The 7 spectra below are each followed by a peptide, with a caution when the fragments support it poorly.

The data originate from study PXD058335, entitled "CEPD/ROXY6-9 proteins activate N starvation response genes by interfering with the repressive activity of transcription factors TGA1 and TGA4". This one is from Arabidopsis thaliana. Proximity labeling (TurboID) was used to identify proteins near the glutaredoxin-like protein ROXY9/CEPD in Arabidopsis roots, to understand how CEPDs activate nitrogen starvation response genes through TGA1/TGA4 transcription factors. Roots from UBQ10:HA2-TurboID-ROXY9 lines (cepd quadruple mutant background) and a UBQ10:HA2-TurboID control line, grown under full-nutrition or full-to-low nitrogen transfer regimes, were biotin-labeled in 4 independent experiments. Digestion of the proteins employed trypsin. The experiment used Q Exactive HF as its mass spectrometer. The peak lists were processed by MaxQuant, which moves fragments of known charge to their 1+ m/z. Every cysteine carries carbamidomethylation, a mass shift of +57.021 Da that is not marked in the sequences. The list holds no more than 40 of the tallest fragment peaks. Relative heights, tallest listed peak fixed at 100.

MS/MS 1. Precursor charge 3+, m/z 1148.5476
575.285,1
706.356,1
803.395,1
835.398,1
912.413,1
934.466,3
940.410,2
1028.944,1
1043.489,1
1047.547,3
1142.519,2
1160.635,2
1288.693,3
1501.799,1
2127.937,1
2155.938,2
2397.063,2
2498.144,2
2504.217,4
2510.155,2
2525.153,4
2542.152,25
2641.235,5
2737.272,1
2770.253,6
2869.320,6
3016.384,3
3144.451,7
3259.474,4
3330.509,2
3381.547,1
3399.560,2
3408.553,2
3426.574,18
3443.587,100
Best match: no peptide assigned
Precursor neutral mass: 3442.621 Da

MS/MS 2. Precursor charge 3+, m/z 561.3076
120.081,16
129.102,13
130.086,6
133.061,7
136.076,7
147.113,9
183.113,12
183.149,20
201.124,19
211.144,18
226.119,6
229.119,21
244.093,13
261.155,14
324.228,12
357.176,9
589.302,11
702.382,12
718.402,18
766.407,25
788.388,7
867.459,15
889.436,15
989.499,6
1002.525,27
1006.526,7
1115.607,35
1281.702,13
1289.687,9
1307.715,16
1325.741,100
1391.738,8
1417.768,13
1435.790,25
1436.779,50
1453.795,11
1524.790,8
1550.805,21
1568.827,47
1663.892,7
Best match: no confident match
Precursor neutral mass: 1680.901 Da

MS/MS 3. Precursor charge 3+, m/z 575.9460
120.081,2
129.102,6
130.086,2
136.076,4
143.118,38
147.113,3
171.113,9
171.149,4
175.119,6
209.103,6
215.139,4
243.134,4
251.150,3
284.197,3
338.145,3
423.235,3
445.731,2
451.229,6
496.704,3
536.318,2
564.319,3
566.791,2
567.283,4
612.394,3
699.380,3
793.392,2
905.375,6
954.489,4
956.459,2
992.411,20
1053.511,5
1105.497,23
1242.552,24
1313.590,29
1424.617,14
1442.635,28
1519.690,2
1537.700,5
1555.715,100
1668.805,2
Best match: GILEAHLSSCD[-18.0106]EKER, weak, 55%; else GILEAHLSSCDEKE[-18.0106]R, very weak, 15%; else GILEAHLSSCDE[-18.0106]KER, very weak, 15%; else GILEAHLSS[-18.0106]CDEKER, very weak, 10%
The fragments leave the site open.
Precursor neutral mass: 1724.816 Da
Ion assignments (top candidate):
  143.118 a2
  171.113 b2
  175.119 y1
  209.103 internal-AH
  215.139 internal-LE-CO
  243.134 internal-LE
  251.150 internal-HL
  284.197 b3
  338.145 internal-EAH
  451.229 internal-LEAH
  496.704 y8++
  905.375 y7
  992.411 y8
  1105.497 y9
  1242.552 y10
  1313.590 y11
  1424.617 y12-H2O
  1442.635 y12
  1537.700 y13-H2O
  1555.715 y13
  1668.805 y14

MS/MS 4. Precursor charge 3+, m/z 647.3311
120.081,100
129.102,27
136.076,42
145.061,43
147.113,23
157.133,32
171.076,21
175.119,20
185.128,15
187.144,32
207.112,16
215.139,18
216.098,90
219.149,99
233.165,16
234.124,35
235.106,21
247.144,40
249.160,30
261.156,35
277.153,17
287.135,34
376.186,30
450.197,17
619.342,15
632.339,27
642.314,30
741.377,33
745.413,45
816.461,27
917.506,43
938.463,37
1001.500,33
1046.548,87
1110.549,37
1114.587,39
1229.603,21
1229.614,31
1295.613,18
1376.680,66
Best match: SGAAYIFDLGSTHGTTVNK selected as M+1, very strong, 99%
Modifications: none
Calculated mass: 1937.9483 Da
Precursor neutral mass: 1938.971 Da (M+1 peak)
Ion assignments:
  120.081 imm F
  129.102 y1-H2O
  136.076 imm Y
  145.061 b2
  147.113 y1
  207.112 internal-AY-CO
  216.098 b3
  235.106 internal-AY
  249.160 internal-YI-CO
  261.156 y2
  277.153 internal-YI
  287.135 b4
  376.186 internal-IFD
  450.197 b5
  619.342 y6
  938.463 b9
  1001.500 y10
  1114.587 y11
  1229.614 y12
  1376.680 y13

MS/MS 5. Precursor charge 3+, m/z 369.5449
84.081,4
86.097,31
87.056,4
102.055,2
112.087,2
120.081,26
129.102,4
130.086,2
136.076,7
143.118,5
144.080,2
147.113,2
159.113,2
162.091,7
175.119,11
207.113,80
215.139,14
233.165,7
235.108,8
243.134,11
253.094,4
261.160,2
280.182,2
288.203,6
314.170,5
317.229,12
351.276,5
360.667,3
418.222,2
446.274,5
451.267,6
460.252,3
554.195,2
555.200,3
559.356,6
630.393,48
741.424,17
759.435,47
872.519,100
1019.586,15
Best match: SFLEALEK[+14.0157]R, strong, 85%
Modifications: methylation on K8
Calculated mass: 1105.6132 Da
Precursor neutral mass: 1105.613 Da
Ion assignments:
  86.097 imm L/I
  102.055 imm E
  112.087 imm R-NH3
  120.081 imm F
  175.119 y1
  207.113 a2
  215.139 internal-LE-CO
  233.165 internal-FL-CO
  235.108 b2
  243.134 internal-LE
  261.160 internal-FL
  280.182 y4++
  314.170 internal-LEA
  317.229 y2
  446.274 y3
  559.356 y4
  630.393 y5
  741.424 y6-H2O
  759.435 y6
  872.519 y7
  1019.586 y8

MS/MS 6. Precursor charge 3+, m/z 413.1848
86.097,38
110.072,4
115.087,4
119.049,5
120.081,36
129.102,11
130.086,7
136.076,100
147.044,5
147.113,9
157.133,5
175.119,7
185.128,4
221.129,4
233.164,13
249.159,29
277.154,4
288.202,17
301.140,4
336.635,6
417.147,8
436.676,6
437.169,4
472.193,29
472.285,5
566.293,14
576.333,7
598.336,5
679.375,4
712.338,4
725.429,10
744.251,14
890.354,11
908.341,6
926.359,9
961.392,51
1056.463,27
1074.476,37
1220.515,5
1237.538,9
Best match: YLAAGDDFSIK and a calcium ion in place of two protons (+37.947 Da), position not fixed by the fragments, strong, 90%
Precursor neutral mass: 1236.533 Da
Ion assignments:
  86.097 imm L/I
  120.081 imm F
  129.102 y1-H2O
  130.086 y1-NH3
  136.076 imm Y
  147.113 y1
  157.133 internal-LA-CO
  185.128 internal-LA
  249.159 a2
  277.154 b2
  436.676 y8-H2O++
  437.169 y8-NH3++
  472.193 y9-H2O++
  744.251 b7
  890.354 y8
  961.392 y9
  1056.463 y10-H2O
  1074.476 y10
  1237.538 prec

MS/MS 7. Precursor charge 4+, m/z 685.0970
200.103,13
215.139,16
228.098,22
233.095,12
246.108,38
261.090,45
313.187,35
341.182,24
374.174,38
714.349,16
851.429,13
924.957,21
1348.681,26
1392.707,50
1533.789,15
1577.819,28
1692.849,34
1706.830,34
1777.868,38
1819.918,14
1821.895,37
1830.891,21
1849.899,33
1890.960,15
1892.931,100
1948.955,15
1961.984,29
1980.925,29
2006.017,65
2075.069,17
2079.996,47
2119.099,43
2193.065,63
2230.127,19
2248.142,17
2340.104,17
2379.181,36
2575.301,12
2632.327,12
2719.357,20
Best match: SGTIMELLAEDGKPVSVDTPLFVIAP plus a calcium ion in place of two protons (+37.947 Da), site not determined, weak, 40%
Precursor neutral mass: 2736.359 Da
Ion assignments:
  215.139 internal-TI
  228.098 b3-H2O
  233.095 internal-ME-CO
  246.108 b3
  261.090 internal-ME
  341.182 b4-H2O
  374.174 internal-IME
  714.349 b7-H2O
  1392.707 y13
  1577.819 y15
  1692.849 y16
  1821.895 y17
  1892.931 y18
  2006.017 y19
  2119.099 y20
  2230.127 y21-H2O
  2248.142 y21
  2379.181 y22
  2575.301 y24-H2O
  2632.327 y25-H2O